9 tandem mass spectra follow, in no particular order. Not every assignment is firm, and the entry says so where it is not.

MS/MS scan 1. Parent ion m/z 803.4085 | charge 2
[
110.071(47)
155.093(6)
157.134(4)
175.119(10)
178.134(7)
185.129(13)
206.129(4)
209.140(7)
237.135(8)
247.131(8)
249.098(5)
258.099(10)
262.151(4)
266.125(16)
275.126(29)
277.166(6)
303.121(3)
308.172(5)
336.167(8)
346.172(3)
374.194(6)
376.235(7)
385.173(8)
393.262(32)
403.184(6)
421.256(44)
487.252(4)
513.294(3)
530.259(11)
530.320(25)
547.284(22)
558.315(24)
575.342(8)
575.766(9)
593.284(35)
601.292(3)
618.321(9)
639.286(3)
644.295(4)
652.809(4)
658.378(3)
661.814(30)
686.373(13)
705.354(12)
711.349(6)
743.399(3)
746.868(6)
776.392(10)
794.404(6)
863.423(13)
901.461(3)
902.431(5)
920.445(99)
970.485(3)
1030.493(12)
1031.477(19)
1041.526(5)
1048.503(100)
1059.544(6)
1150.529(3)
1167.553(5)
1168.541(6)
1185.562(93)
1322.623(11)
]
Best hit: LAVHHQGSASAPSTSR
Confidence: 99%
Fragment ions: 110.071 = H immonium; 157.134 = a2+; 175.119 = y1+; 185.129 = b2+; 209.140 = internal VH-CO; 237.135 = internal VH; 247.131 = internal HH-CO; 262.151 = y2+; 266.125 = internal HQ; 275.126 = internal HH; 308.172 = internal AVH; 346.172 = y3-NH3+; 374.194 = internal VHH; 393.262 = a4+; 403.184 = internal HHQ; 421.256 = b4+; 530.259 = y5-NH3+; 530.320 = a5+; 547.284 = y5+; 558.315 = b5+; 593.284 = y12++; 601.292 = y6-NH3+; 618.321 = y6+; 652.809 = y13-H2O++; 658.378 = a6+; 661.814 = y13++; 686.373 = b6+; 705.354 = y7+; 711.349 = y14++; 743.399 = b7+; 746.868 = y15++; 776.392 = y8+; 794.404 = precursor-H2O++; 863.423 = y9+; 901.461 = b9+; 902.431 = y10-H2O+; 920.445 = y10+; 970.485 = b10-H2O+; 1030.493 = y11-H2O+; 1031.477 = y11-NH3+; 1041.526 = b11-H2O+; 1048.503 = y11+; 1059.544 = b11+; 1167.553 = y12-H2O+; 1168.541 = y12-NH3+; 1185.562 = y12+; 1322.623 = y13+

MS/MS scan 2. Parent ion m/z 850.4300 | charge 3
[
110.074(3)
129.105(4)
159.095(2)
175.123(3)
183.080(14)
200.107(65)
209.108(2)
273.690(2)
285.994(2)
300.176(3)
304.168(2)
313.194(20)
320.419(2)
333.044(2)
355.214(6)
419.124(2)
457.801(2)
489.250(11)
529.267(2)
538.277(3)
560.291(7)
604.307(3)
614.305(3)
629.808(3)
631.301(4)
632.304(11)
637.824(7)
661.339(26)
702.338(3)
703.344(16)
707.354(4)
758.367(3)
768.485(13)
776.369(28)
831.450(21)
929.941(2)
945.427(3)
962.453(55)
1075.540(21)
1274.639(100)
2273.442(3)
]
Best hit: (carb)-TLLVDNKC(cam)FVLQLWDTAGQER
Confidence: 60%
Could also be: RSTATQMAPPGGPPAAPPGGRGHSHR as its M+1 isotope (confidence 5%)
More than one peptide fits the precursor and some of the fragments.
Fragment ions (first sequence): 489.250 = y4+; 529.267 = y9-H2O++; 661.339 = y6+

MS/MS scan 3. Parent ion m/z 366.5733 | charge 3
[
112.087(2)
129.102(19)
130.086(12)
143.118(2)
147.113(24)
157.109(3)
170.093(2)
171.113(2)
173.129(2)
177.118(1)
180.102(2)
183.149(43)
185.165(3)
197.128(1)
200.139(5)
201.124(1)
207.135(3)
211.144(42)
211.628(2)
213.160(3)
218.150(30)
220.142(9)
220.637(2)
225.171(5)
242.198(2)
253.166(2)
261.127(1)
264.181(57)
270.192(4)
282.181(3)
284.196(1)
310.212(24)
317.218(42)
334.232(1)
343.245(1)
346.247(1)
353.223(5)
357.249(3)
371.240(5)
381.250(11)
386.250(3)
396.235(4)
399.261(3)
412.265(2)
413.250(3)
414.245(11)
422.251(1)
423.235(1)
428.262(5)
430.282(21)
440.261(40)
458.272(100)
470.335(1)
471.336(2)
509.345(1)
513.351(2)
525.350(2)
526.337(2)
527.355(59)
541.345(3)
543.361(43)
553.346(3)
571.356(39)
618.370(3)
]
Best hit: RLTSLPIVAK
Confidence: 99%
Fragment ions: 112.087 = R-NH3 immonium; 129.102 = y1-H2O+; 130.086 = y1-NH3+; 143.118 = internal VA-CO; 147.113 = y1+; 171.113 = internal VA; 177.118 = b3-H2O++; 183.149 = internal LP-CO; 185.165 = internal IV-CO; 200.139 = y2-H2O+; 201.124 = y2-NH3+; 211.144 = internal LP; 213.160 = internal IV; 218.150 = y2+; 220.637 = b4-H2O++; 242.198 = a2+; 253.166 = b2-NH3+; 264.181 = y5++; 270.192 = b2+; 284.196 = internal IVA; 310.212 = internal PIV; 317.218 = y3+; 343.245 = a3+; 371.240 = b3+; 381.250 = internal PIVA; 440.261 = b4-H2O+; 458.272 = b4+; 527.355 = y5+; 543.361 = a5+; 553.346 = b5-H2O+; 571.356 = b5+

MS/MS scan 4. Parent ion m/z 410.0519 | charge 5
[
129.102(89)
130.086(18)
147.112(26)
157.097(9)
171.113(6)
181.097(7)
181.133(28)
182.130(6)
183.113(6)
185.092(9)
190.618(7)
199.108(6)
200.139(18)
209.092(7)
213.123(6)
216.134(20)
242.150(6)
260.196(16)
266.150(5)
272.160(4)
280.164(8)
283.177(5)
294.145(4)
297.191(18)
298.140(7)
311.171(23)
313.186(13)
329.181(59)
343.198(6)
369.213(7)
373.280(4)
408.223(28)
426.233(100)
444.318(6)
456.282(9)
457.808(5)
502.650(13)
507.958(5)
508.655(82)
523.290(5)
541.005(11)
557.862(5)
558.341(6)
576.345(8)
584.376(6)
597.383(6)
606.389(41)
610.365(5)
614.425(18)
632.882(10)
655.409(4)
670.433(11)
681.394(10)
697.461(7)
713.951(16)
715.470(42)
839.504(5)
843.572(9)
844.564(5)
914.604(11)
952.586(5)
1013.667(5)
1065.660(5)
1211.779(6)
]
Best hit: KAEPPPSKPTVAKTGLALIK
Confidence: 99%
Fragment ions: 129.102 = y1-H2O+; 130.086 = y1-NH3+; 147.112 = y1+; 157.097 = internal PS-CO; 171.113 = internal VA; 181.097 = internal PT-H2O; 182.130 = b2-H2O+; 183.113 = b2-NH3+; 185.092 = internal PS; 199.108 = internal PT; 200.139 = b2+; 216.134 = internal SK; 242.150 = internal GLA; 260.196 = y2+; 272.160 = internal TVA; 298.140 = internal AEP; 311.171 = b3-H2O+; 313.186 = internal PSK; 329.181 = b3+; 343.198 = internal TGLA; 369.213 = internal PTVA; 373.280 = y3+; 408.223 = b4-H2O+; 426.233 = b4+; 444.318 = y4+; 457.808 = y9++; 508.655 = y15+++; 523.290 = b5+; 541.005 = y16+++; 557.862 = y11++; 597.383 = y12-H2O++; 606.389 = y12++; 614.425 = y6+; 670.433 = y13++; 697.461 = y7-H2O+; 713.951 = y14++; 715.470 = y7+; 843.572 = y8+; 914.604 = y9+; 1013.667 = y10+; 1211.779 = y12+

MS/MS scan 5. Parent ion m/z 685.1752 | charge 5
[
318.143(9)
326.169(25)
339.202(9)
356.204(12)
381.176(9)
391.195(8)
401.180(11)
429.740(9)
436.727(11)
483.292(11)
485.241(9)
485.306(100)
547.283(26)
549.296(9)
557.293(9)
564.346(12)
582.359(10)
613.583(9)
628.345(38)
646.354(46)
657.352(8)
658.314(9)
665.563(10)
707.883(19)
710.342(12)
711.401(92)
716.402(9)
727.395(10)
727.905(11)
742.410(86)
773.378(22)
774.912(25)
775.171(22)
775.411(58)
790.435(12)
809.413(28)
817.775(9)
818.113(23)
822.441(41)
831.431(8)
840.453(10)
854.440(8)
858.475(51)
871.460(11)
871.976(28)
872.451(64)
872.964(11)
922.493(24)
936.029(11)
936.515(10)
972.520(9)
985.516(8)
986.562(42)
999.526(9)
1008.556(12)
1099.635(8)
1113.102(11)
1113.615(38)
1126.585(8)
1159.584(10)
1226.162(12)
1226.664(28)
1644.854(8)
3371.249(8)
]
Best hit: VPEPGYTKVPEPGSIKVPDQGFIKFPEPGAIK
Confidence: 90%
Fragment ions: 318.143 = internal PGY; 326.169 = b3+; 339.202 = internal PGAI; 356.204 = y7++; 381.176 = internal PEPG; 429.740 = y8++; 436.727 = b8++; 483.292 = internal PGSIK; 485.306 = y5+; 547.283 = internal PGYTK; 582.359 = internal PGSIKV; 646.354 = internal PGYTKV; 658.314 = internal PDQGFI; 707.883 = y13-NH3++; 711.401 = y7+; 716.402 = y13++; 742.410 = y21+++; 817.775 = y23+++; 818.113 = y23+++ M+1; 822.441 = y15++; 840.453 = b16++; 854.440 = b8-H2O+; 858.475 = y8+; 871.976 = y16++; 872.451 = b8+; 936.029 = y17++; 986.562 = y9+; 1099.635 = y10+; 1113.102 = y21++; 1226.162 = y23++; 1226.664 = y23++ M+1

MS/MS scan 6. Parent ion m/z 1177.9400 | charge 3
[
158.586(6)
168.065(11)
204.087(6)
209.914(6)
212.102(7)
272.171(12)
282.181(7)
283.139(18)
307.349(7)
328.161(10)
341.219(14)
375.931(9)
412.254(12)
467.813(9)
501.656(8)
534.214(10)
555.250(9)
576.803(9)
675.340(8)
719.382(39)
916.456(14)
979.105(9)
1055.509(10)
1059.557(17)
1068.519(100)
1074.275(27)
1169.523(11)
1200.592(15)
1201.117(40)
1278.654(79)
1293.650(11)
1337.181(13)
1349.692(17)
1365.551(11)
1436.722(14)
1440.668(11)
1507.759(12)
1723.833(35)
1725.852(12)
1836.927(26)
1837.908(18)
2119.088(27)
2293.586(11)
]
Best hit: VIQAQTAFSANPAN(deam)PAILSEASAPIPHDGNLYPR
Confidence: 85%
Fragment ions: 212.102 = internal NP; 272.171 = y2+; 282.181 = internal PAI; 283.139 = internal ANP; 328.161 = internal QAQ; 341.219 = b3+; 412.254 = b4+; 719.382 = y6+; 1059.557 = y20++; 1068.519 = y9+; 1201.117 = y23++; 1278.654 = y11+; 1293.650 = y25++; 1349.692 = y12+; 1436.722 = y13+; 1507.759 = y14+; 1723.833 = y16+; 1836.927 = y17+

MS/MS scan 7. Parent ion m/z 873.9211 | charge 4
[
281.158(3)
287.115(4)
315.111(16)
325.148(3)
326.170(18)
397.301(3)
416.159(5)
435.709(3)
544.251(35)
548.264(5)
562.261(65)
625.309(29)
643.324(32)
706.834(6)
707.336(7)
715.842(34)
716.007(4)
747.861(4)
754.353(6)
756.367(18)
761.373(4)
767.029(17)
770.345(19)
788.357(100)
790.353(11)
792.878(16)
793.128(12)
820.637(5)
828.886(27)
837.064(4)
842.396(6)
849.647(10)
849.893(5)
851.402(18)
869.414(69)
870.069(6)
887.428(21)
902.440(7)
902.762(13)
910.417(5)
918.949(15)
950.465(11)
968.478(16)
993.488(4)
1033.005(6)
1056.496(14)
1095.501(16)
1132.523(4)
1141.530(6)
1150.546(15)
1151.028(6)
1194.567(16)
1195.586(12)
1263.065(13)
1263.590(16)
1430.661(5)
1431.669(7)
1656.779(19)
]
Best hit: VPEPGC(cam)TKVPEPGC(cam)TKVPEPGC(cam)TKVPEPGC(cam)TK
Confidence: 90%
Fragment ions: 315.111 = internal PGC(cam); 326.170 = b3+; 416.159 = internal PGC(cam)T; 435.709 = y8-NH3++; 544.251 = y5-H2O+; 562.261 = y5+; 643.324 = internal PGC(cam)TKV; 706.834 = y13-H2O++; 707.336 = y13-NH3++; 715.842 = y13++; 767.029 = y21+++; 770.345 = y7-H2O+; 788.357 = y7+; 828.886 = y15++; 842.396 = y23+++; 851.402 = b8-H2O+; 869.414 = b8+; 887.428 = y8+; 902.440 = b25+++; 918.949 = b17++; 950.465 = b9-H2O+; 968.478 = b9+; 1056.496 = y29+++; 1141.530 = y21-NH3++; 1194.567 = b11+; 1430.661 = y13+; 1431.669 = y13+ M+1; 1656.779 = y15+

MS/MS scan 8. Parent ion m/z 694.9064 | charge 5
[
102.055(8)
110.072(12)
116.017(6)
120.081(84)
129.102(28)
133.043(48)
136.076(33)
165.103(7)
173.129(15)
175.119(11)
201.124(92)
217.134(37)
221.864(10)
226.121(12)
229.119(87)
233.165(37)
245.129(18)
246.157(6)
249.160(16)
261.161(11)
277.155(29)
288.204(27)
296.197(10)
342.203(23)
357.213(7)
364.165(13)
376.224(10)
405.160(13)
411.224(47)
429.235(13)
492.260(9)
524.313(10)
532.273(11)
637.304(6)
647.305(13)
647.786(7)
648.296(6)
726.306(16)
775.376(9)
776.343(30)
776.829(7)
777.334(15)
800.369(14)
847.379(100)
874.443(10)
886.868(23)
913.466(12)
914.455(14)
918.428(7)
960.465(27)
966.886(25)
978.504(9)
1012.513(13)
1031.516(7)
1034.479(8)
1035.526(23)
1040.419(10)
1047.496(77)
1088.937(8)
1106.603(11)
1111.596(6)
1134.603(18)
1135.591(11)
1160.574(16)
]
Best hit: FLADRFVEGVC(cam)PFC(cam)GYEEARGDQC(cam)DKC(cam)GK
Confidence: 90%
Fragment ions: 102.055 = E immonium; 120.081 = F immonium; 129.102 = y1-H2O+; 133.043 = C(cam) immonium; 136.076 = Y immonium; 233.165 = a2+; 261.161 = b2+; 364.165 = y3+; 405.160 = internal C(cam)PF; 492.260 = y4+; 647.786 = y11++; 726.306 = y18+++; 776.829 = y13++; 886.868 = y15++; 966.886 = y16++; 978.504 = b8+; 1035.526 = b9+; 1040.419 = y17++; 1106.603 = a10+; 1134.603 = b10+

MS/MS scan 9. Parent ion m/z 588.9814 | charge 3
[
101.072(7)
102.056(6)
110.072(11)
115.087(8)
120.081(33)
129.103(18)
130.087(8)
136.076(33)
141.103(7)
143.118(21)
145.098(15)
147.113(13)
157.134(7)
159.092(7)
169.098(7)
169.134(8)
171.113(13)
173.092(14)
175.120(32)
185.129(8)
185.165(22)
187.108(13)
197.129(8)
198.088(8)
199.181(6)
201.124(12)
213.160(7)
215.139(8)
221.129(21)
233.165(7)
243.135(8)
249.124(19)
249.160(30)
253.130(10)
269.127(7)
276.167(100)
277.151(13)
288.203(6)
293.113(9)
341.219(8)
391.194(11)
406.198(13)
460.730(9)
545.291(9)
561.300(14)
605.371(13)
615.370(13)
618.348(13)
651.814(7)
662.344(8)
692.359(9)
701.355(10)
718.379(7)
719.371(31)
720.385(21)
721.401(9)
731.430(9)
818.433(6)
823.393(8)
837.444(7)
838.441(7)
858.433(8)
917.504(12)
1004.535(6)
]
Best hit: IYELAAGGTAVGTGLN(deam)TR
Confidence: 99%
Fragment ions: 102.056 = E immonium; 136.076 = Y immonium; 175.120 = y1+; 249.160 = a2+; 276.167 = y2+; 391.194 = y3+; 406.198 = b3+; 561.300 = y5+; 662.344 = y6+; 701.355 = y7-H2O+; 718.379 = b7+; 719.371 = y7+; 818.433 = y8+; 858.433 = b9-H2O+

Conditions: Derived from Homo sapiens. Protein cleavage by trypsin. Acquired with HCD fragmentation.